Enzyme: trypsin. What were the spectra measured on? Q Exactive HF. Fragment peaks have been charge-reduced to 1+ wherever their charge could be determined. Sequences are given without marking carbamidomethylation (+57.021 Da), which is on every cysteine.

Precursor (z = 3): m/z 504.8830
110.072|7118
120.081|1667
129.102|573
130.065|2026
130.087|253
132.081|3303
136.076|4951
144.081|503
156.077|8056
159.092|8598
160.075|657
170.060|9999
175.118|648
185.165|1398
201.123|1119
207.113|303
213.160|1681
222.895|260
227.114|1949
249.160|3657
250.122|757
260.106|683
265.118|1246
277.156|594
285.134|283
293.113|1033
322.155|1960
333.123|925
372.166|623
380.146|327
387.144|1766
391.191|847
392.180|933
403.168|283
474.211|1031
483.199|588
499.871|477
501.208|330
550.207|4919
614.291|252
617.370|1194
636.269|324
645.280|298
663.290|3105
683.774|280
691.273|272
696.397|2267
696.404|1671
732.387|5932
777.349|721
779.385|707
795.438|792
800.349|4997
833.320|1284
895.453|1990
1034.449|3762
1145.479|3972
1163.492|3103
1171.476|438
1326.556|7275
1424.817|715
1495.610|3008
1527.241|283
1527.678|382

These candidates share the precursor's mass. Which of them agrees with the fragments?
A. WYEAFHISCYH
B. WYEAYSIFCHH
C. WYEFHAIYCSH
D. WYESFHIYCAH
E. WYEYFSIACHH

WYESFHIYCAH, candidate D. Per candidate, the matched b and y ions number 5 for A, 5 for B, 4 for C, 10 for D and 4 for E.

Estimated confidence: high, 99%
Annotation: [(159.092, "W immonium"), (156.077, "y1"), (1326.556, "y10"), (110.072, "H immonium"), (800.349, "y6"), (136.076, "Y immonium"), (550.207, "y4"), (1145.479, "y9-H2O"), (1034.449, "y8"), (249.160, "internal IY-CO"), (663.290, "y5"), (1163.492, "y9"), (322.155, "a2"), (227.114, "y2"), (387.144, "y3"), (120.081, "F immonium"), (265.118, "internal YE-CO"), (293.113, "internal YE"), (474.211, "y7++"), (372.166, "internal SFH"), (277.156, "internal IY"), (501.208, "internal ESFH"), (380.146, "internal YES"), (285.134, "internal FH")]